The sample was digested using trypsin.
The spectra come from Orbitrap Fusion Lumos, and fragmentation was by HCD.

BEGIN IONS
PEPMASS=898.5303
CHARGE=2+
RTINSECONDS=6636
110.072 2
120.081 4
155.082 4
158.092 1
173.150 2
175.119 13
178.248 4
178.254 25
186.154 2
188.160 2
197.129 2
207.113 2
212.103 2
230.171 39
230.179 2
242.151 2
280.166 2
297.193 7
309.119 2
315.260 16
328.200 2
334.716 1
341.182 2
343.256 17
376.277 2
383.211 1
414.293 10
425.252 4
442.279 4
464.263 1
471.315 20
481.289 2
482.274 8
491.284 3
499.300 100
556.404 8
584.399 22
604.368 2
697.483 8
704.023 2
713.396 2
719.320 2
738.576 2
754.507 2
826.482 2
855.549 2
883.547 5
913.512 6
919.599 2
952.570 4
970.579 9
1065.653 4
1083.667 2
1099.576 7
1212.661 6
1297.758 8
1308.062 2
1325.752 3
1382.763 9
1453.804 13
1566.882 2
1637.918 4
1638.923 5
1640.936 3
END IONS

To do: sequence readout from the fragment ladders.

With a charge of 2+, the precursor at m/z 898.5303 amounts to 1795.046 Da as a neutral molecule.

y series read C-terminus first; origin at water plus a proton (19.018):
y1 175.119: +156.101 = R
y(n) 442.279: +267.160 = a stretch of undetermined residues
y(n) 499.300: +57.021 = G
y(n) 713.396: +214.096 = a gap, perhaps D + V
y(n) 826.482: +113.086 = L/I
y(n) 913.512: +87.030 = S
y(n) 1099.576: +186.064 = a gap, perhaps W, or A + D, or E + G
y(n) 1212.661: +113.085 = L/I
y(n) 1325.752: +113.091 = L/I
y(n) 1382.763: +57.011 = G
y(n) 1453.804: +71.041 = A
From the final y ion to the full peptide (MH+): 342.25 = L/I with the terminal +229.16

b ions read from the N-terminal end; the starting point is a proton (1.007):
b1 343.256: +342.249 = L/I with the terminal +229.16
b2 414.293: +71.037 = A
b3 471.315: +57.022 = G
b4 584.399: +113.084 = L/I
b5 697.483: +113.084 = L/I
b6 754.507: +57.024 = G
b7 883.547: +129.040 = E
b8 970.579: +87.032 = S
b9 1083.667: +113.088 = L/I
b11 1297.758: +214.091 = a gap, perhaps D + V

These steps get as far as [TMT6plex]-LAGLLGESL{214.091}G{267.160}R, leaving the gaps open. Mass does not tell L from I, so L stands for either.

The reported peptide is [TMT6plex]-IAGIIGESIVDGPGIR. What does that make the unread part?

The gap of 214.091 is VD, calculated 214.095.
The gap of 267.160 is PGI, calculated 267.158.
The whole peptide comes to 1795.041 Da, against 1795.046 measured.

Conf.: near certain, 99%
Peak annotations:
y1: 175.119
y4: 442.279
y5: 499.300
y7: 713.396
y8: 826.482
y9: 913.512
y11: 1099.576
y12: 1212.661
y13: 1325.752
y14: 1382.763
y15: 1453.804
b1: 343.256
b2: 414.293
b3: 471.315
b4: 584.399
b5: 697.483
b6: 754.507
b7: 883.547
b8: 970.579
b9: 1083.667
b11: 1297.758
y1-NH3: 158.092
y3-NH3: 328.200
y4-NH3: 425.252
y5-NH3: 482.274
b8-H2O: 952.570
b9-H2O: 1065.653
a1: 315.260
a4: 556.404
a7: 855.549
internal GP: 155.082
internal GPG: 212.103
internal AGI: 242.151
whole tag: 230.171